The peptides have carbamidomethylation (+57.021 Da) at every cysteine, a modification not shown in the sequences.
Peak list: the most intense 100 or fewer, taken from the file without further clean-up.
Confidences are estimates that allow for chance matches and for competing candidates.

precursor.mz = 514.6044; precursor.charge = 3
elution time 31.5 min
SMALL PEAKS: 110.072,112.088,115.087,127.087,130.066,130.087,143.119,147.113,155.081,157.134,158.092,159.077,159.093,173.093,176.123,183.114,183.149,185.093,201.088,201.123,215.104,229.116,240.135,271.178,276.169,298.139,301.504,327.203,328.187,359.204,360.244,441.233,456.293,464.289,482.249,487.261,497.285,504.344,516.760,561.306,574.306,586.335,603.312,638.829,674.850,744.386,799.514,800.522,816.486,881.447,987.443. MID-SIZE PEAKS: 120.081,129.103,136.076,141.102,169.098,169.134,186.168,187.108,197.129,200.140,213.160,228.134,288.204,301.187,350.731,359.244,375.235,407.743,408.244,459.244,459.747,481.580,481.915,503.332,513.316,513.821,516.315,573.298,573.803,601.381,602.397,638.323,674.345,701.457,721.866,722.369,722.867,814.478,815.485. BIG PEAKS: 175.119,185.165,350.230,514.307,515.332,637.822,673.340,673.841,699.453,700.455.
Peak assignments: y1+ +R (175.12); y2+ +L (288.20); y3+ +A (359.24); y5+ +SD (561.31); y6++ +R (359.20); y8++ +AE (459.24); y9++ +D (516.76); y10++ +L (573.30); y11++ +E (637.82); y12++ +A (673.34); y13++ +P (721.87); y13+++ (481.58); b2+ +VP (197.13); y1-NH3+ (158.09); y2-NH3+ (271.18); a2+ (169.13); internal PAE (298.14); immonium R-NH3 (112.09); y1+ isotope (176.12); y3+ isotope (360.24); y8++ isotope (459.75); y13+++ isotope (481.92); y13+++ 2nd isotope (482.25); y10++ isotope (573.80); y10++ 2nd isotope (574.31); y11++ isotope (638.32); y11++ 2nd isotope (638.83); y12++ isotope (673.84); y12++ 2nd isotope (674.35); y12++ 3rd isotope (674.85); y13++ isotope (722.37); y13++ 2nd isotope (722.87)
Plausible peptides:
#1 VPAELDAERSDALR (0.99)
Modified residues: none
Elemental formula: C64H108N20O24
Error: +4.4 ppm
Explained intensity: 37%
Bonds covered: 11 of 13
Organism: Streptomyces peucetius
Precursor neutral mass: 1540.791 Da

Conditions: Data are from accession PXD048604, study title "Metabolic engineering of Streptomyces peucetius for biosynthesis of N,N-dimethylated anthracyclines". Sample organism: Streptomyces peucetius subsp. caesius. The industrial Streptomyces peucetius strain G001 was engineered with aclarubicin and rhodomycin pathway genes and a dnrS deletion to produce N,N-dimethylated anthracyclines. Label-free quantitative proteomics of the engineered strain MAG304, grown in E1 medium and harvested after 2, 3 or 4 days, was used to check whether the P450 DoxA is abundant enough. Protein cleavage by trypsin. Mass spectrometer: Q Exactive HF. Fragmentation method: HCD.